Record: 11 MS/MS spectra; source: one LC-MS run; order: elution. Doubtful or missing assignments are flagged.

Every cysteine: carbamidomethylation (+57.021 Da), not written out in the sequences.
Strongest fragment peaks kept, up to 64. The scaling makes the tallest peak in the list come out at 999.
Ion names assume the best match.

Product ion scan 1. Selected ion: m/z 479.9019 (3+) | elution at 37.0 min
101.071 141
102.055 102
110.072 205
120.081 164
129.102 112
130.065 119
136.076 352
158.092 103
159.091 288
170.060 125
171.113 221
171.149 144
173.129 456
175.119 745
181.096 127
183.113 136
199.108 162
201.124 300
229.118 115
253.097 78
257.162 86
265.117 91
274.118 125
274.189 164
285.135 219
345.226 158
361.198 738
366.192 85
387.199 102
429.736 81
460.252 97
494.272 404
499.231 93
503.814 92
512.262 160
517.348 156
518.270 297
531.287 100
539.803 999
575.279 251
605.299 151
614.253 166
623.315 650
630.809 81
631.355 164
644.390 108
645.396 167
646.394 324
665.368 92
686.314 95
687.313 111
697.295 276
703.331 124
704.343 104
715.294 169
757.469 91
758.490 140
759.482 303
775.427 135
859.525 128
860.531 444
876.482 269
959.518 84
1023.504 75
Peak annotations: 175.119 [y1]; 274.189 [y2]; 494.272 [y4]; 623.315 [y5]; 285.135 [b2]; 499.231 [b4]; 614.253 [b5]; 158.092 [y1-17]; 257.162 [y2-17]; 605.299 [y5-18]; 366.192 [b3-18]; 697.295 [b6-18]; 102.055 [immonium E]; 110.072 [immonium H]; 120.081 [immonium F]; 136.076 [immonium Y]
Peptide: HFVDDTVEGYVR as its M+1 isotope, probability 99%
Elemental formula: C64H93N17O21
Measured neutral mass: 1436.684 Da (M+1 peak)

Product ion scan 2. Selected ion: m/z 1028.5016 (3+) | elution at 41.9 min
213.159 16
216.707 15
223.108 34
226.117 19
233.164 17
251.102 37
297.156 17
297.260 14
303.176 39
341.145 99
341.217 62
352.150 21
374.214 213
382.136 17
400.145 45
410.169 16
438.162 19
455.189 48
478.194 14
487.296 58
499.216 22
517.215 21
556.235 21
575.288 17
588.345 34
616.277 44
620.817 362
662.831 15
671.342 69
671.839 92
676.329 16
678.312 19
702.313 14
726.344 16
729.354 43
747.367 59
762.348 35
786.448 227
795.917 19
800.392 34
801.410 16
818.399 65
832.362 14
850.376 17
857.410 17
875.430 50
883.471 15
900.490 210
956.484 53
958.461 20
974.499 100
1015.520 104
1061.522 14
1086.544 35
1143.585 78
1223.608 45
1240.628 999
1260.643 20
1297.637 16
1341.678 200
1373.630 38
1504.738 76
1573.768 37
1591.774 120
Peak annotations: 303.176 [y2]; 374.214 [y3]; 487.296 [y4]; 588.345 [y5]; 786.448 [y7]; 900.490 [y8]; 1015.520 [y9]; 1086.544 [y10]; 1143.585 [y11]; 1240.628 [y12]; 620.817 [y12^2]; 1341.678 [y13]; 671.342 [y13^2]; 1504.738 [y14]; 1591.774 [y15]; 213.159 [b2]; 341.217 [b3]; 575.288 [b5]; 676.329 [b6]; 747.367 [b7]; 818.399 [b8]; 875.430 [b9]; 974.499 [b10]; 1061.522 [b11]; 883.471 [y8-17]; 1223.608 [y12-17]; 662.831 [y13-17^2]; 1573.768 [y15-18]; 729.354 [b7-18]; 800.392 [b8-18]; 857.410 [b9-18]; 956.484 [b10-18]; 1373.630 [b15-18]; 223.108 [int(SY-28)]; 226.117 [int(PGA)]; 251.102 [int(SY)]; 341.145 [int(PGAD)]; 352.150 [int(SYT)]; 455.189 [int(PGADN)]; 671.839 [y13^2 iso1]
Peptide: LVQSM[Oxidation]TAAGVSDGGTVSYTPGADNPTTIAQR as its M+2 isotope, probability 99%
Elemental formula: C128H209N37O49S
Measured neutral mass: 3082.483 Da (M+2 peak)

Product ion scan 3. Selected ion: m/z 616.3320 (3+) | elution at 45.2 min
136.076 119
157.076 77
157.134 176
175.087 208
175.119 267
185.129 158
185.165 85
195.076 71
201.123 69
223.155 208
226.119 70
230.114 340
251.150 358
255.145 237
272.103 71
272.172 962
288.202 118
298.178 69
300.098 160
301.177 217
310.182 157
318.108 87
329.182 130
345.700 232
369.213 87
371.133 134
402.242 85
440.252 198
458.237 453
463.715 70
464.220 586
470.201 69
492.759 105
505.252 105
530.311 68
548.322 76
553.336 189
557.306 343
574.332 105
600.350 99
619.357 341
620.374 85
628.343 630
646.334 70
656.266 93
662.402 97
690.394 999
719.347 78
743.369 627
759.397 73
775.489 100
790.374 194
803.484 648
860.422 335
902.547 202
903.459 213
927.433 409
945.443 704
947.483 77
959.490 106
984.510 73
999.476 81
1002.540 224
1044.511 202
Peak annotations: 175.119 [y1]; 272.172 [y2]; 458.237 [y4]; 557.306 [y5]; 628.343 [y6]; 743.369 [y7]; 945.443 [y8]; 1044.511 [y9]; 251.150 [b2]; 548.322 [b5]; 619.357 [b6]; 310.182 [b6^2]; 690.394 [b7]; 345.700 [b7^2]; 803.484 [b8]; 402.242 [b8^2]; 902.547 [b9]; 255.145 [y2-17]; 927.433 [y8-18]; 464.220 [y8-18^2]; 530.311 [b5-18]; 301.177 [b6-18^2]; 223.155 [a2]; 662.402 [a7]; 157.134 [int(AL-28)]; 185.129 [int(AL)]; 201.123 [int(VT)]; 298.178 [int(PVT)]; 318.108 [int(W[Oxidation]D)]; 369.213 [int(PVTA)]; 440.252 [int(PVTAA)]; 553.336 [int(PVTAAL)]
Peptide: HLPVTAALVW[Oxidation]DAVGEPR, probability 90%
Elemental formula: C84H131N23O24
Error: +0.2 ppm
Measured neutral mass: 1845.974 Da

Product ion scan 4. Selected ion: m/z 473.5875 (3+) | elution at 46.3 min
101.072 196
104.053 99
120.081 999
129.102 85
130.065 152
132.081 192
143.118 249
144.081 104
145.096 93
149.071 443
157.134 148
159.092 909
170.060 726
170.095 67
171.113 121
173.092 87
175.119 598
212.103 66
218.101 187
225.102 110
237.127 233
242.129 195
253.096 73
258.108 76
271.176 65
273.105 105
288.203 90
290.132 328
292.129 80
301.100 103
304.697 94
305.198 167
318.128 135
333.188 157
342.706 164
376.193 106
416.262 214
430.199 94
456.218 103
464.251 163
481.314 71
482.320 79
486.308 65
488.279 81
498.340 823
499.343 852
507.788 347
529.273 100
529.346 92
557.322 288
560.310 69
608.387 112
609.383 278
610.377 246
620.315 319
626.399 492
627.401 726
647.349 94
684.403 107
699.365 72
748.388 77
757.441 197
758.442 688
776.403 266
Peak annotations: 175.119 [y1]; 376.193 [y3]; 237.127 [y4^2]; 620.315 [y5]; 776.403 [y7]; 173.092 [b2]; 699.365 [b7]; 456.218 [y4-17]; 145.096 [a2]; 101.072 [immonium Q]; 120.081 [immonium F]
Peptide: TAEQVLGVFPNSR as its M+1 isotope, probability 95%
Elemental formula: C62H100N18O20
Measured neutral mass: 1417.741 Da (M+1 peak)

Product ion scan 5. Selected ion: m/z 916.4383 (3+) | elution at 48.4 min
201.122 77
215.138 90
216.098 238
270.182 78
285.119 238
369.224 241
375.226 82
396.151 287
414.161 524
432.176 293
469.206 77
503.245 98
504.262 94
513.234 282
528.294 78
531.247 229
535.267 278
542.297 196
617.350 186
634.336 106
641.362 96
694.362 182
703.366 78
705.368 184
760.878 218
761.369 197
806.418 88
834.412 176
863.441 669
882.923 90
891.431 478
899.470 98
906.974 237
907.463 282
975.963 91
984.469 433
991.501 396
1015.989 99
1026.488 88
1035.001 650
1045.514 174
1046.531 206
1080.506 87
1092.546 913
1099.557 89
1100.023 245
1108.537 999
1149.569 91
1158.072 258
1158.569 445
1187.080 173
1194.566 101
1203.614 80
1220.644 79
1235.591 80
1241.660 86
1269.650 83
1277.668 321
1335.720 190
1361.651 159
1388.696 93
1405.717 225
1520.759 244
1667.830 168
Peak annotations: 535.267 [y4]; 634.336 [y5]; 705.368 [y6]; 806.418 [y7]; 863.441 [y8]; 991.501 [y9]; 1092.546 [y10]; 1220.644 [y11]; 1277.668 [y12]; 1405.717 [y13]; 703.366 [y13^2]; 1520.759 [y14]; 760.878 [y14^2]; 1667.830 [y15]; 834.412 [y15^2]; 891.431 [y16^2]; 984.469 [y17^2]; 1035.001 [y18^2]; 1108.537 [y19^2]; 1158.072 [y20^2]; 216.098 [b3]; 432.176 [b5]; 531.247 [b6]; 1203.614 [y11-17]; 1388.696 [y13-17]; 694.362 [y13-18^2]; 882.923 [y16-17^2]; 975.963 [y17-17^2]; 1026.488 [y18-17^2]; 1100.023 [y19-17^2]; 1149.569 [y20-17^2]; 285.119 [b4-18]; 414.161 [b5-18]; 513.234 [b6-18]; 503.245 [a6]; 201.122 [int(TV)]; 1158.569 [y20^2 iso1]
Peptide: TGGSEVFTWNFDQGKTQGTAVCTVR as its M+1 isotope, probability 99%
Elemental formula: C118H180N34O40S
Measured neutral mass: 2746.293 Da (M+1 peak)

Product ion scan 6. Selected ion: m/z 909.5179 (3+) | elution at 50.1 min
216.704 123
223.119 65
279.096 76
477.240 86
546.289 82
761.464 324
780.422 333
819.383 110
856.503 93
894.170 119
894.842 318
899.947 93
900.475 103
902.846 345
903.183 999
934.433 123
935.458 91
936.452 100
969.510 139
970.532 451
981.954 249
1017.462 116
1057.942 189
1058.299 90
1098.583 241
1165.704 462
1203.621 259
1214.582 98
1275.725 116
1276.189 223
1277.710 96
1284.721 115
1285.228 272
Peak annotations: 856.503 [y9]; 1165.704 [y12]; 761.464 [y15^2]; 1284.721 [y26^2]; 1203.621 [b12]; 780.422 [b15^2]; 1098.583 [b22^2]; 1275.725 [b26^2]; 1276.189 [y26-17^2]; 902.846 [precursor-18^3]; 903.183 [precursor-17^3]; 477.240 [int(TFEV)]; 1285.228 [y26^2 iso1]
Peptide: RASGQAALATFEVTRPIVGAQAIGIAR as its M+2 isotope, probability 60%
Measured neutral mass: 2725.532 Da (M+2 peak)

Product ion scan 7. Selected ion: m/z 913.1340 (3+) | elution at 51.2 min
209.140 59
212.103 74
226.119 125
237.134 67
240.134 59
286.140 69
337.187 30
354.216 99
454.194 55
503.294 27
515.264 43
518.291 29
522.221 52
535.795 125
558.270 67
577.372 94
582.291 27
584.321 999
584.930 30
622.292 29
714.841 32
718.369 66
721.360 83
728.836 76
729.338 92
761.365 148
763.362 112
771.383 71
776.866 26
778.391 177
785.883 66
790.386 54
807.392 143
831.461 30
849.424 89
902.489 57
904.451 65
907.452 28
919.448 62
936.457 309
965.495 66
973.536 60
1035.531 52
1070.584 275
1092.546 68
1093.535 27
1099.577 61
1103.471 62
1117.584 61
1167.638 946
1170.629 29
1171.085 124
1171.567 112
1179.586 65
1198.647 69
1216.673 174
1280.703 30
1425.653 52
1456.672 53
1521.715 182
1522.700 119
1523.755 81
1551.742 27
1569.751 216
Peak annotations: 518.291 [y4]; 718.369 [y6]; 831.461 [y7]; 902.489 [y8]; 973.536 [y9]; 1070.584 [y10]; 535.795 [y10^2]; 1167.638 [y11]; 584.321 [y11^2]; 1280.703 [y12]; 965.495 [y19^2]; 226.119 [b2]; 354.216 [b3]; 807.392 [b8]; 904.451 [b9]; 1456.672 [b15]; 728.836 [b15^2]; 1569.751 [b16]; 337.187 [b3-17]; 790.386 [b8-17]; 1551.742 [b16-18]; 776.866 [b16-17^2]; 240.134 [int(PAA)]; 454.194 [int(PPDGS)]; 522.221 [int(PPPDD)]; 729.338 [b15^2 iso1]
Peptide: PQKPPDGSPPPDDGALPPAALAELTER as its M+1 isotope, probability 90%
Elemental formula: C120H190N32O41
Measured neutral mass: 2736.380 Da (M+1 peak)

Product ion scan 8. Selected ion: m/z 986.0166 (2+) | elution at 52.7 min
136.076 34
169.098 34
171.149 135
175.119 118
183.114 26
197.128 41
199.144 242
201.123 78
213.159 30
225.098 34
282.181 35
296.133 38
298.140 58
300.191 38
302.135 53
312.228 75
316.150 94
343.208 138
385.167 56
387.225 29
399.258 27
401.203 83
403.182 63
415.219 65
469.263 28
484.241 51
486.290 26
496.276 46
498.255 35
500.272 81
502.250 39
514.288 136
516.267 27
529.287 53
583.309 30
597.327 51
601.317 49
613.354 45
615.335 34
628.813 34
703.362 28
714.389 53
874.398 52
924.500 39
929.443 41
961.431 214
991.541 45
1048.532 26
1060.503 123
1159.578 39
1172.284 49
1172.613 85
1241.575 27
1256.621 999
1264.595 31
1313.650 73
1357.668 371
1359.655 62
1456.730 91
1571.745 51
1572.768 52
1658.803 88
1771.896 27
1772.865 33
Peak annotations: 175.119 [y1]; 343.208 [y3]; 529.287 [y4]; 874.398 [y7]; 961.431 [y8]; 1060.503 [y9]; 1159.578 [y10]; 1256.621 [y11]; 628.813 [y11^2]; 1357.668 [y12]; 1456.730 [y13]; 1571.745 [y14]; 1658.803 [y15]; 1771.896 [y16]; 199.144 [b2]; 312.228 [b3]; 399.258 [b4]; 514.288 [b5]; 613.354 [b6]; 496.276 [b5-18]; 171.149 [a2]; 486.290 [a5]; 169.098 [int(PA)]; 183.114 [int(IS-18)]; 197.128 [int(PV)]; 201.123 [int(IS)]; 213.159 [int(VI)]; 282.181 [int(VIS-18)]; 298.140 [int(ISD-18)]; 300.191 [int(VIS)]; 302.135 [int(SDV)]; 316.150 [int(ISD)]; 403.182 [int(SDVT)]; 415.219 [int(VISD)]
Peptide: VVISDVTPVVSCGQWPAR as its M+1 isotope, probability 99%
Elemental formula: C87H140N24O26S
Measured neutral mass: 1970.019 Da (M+1 peak)

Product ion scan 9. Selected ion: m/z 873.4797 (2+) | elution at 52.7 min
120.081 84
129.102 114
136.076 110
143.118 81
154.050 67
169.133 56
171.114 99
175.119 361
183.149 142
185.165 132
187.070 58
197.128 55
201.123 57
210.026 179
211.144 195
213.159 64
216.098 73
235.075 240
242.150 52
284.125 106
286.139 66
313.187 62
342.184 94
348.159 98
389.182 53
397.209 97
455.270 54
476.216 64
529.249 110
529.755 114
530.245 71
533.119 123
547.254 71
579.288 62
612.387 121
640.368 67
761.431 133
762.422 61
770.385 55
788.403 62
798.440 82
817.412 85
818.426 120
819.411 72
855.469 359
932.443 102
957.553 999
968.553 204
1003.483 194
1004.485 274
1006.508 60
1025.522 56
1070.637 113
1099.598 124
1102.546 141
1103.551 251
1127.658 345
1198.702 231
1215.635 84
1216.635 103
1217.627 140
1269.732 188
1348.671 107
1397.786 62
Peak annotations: 175.119 [y1]; 761.431 [y7]; 957.553 [y9]; 1070.637 [y10]; 1127.658 [y11]; 1198.702 [y12]; 1269.732 [y13]; 1397.786 [y14]; 235.075 [b2]; 348.159 [b3]; 476.216 [b4]; 547.254 [b5]; 788.403 [b8]; 529.249 [b5-18]; 770.385 [b8-18]; 242.150 [int(AGL)]; 313.187 [int(LQA)]; 389.182 [int(M[Oxidation]LQ)]; 136.076 [immonium Y]
Peptide: SM[Oxidation]LQAAGLPVGPYAVVR as its M+1 isotope, probability 99%
Elemental formula: C78H129N21O22S
Measured neutral mass: 1744.945 Da (M+1 peak)

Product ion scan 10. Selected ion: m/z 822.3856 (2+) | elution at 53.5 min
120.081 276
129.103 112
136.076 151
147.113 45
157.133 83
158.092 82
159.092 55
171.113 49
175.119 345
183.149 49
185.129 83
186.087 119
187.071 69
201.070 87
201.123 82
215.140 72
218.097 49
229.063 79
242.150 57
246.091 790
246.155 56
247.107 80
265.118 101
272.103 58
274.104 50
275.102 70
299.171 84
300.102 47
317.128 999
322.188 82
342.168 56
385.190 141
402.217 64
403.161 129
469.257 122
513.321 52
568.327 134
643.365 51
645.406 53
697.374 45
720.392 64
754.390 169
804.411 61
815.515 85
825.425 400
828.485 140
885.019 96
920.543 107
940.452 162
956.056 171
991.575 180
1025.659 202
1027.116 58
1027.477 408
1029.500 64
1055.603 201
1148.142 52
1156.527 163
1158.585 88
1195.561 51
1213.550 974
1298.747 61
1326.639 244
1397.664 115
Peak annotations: 175.119 [y1]; 322.188 [y2]; 469.257 [y3]; 568.327 [y4]; 697.374 [y5]; 754.390 [y6]; 825.425 [y7]; 940.452 [y8]; 1027.477 [y9]; 1156.527 [y10]; 1213.550 [y11]; 1326.639 [y12]; 1397.664 [y13]; 246.091 [b2]; 317.128 [b3]; 158.092 [y1-17]; 229.063 [b2-17]; 300.102 [b3-17]; 218.097 [a2]; 157.133 [int(AL-28)]; 171.113 [int(LG)]; 185.129 [int(AL)]; 186.087 [int(NA)]; 187.071 [int(GE)]; 242.150 [int(ALG)]; 274.104 [int(GES)]; 299.171 [int(NAL)]; 120.081 [immonium F]
Peptide: MNALGESDAGEVFFR as its M+1 isotope, probability 99%
Elemental formula: C71H107N19O24S
Measured neutral mass: 1642.757 Da (M+1 peak)

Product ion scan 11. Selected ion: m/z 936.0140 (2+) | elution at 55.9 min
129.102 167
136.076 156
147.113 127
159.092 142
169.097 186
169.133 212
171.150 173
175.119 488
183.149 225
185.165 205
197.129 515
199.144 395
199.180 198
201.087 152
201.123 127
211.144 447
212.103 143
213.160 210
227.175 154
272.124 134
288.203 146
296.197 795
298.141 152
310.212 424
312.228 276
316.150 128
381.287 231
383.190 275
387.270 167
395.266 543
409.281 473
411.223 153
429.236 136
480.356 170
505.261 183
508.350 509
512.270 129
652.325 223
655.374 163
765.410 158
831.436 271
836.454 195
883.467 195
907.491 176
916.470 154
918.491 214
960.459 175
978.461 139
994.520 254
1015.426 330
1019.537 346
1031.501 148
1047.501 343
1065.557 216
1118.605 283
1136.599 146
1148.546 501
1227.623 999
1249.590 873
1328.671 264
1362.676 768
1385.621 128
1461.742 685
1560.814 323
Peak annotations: 175.119 [y1]; 288.203 [y2]; 387.270 [y3]; 960.459 [y8]; 1047.501 [y9]; 1148.546 [y10]; 1249.590 [y11]; 1362.676 [y12]; 1461.742 [y13]; 1560.814 [y14]; 211.144 [b2]; 310.212 [b3]; 409.281 [b4]; 508.350 [b5]; 183.149 [a2]; 381.287 [a4]; 480.356 [a5]; 296.197 [int(PVV)]; 312.228 [int(VVL)]; 395.266 [int(PVVV)]
Peptide: IPVVVLTTSEAEEDVLR as its M+1 isotope, probability 99%
Elemental formula: C82H140N20O29
Measured neutral mass: 1870.013 Da (M+1 peak)

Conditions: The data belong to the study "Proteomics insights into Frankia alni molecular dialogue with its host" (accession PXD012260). Sample: Frankia alni ACN14a. Experimental condition: strain: ACN14a. Digestion enzyme: trypsin. MS used: Q Exactive.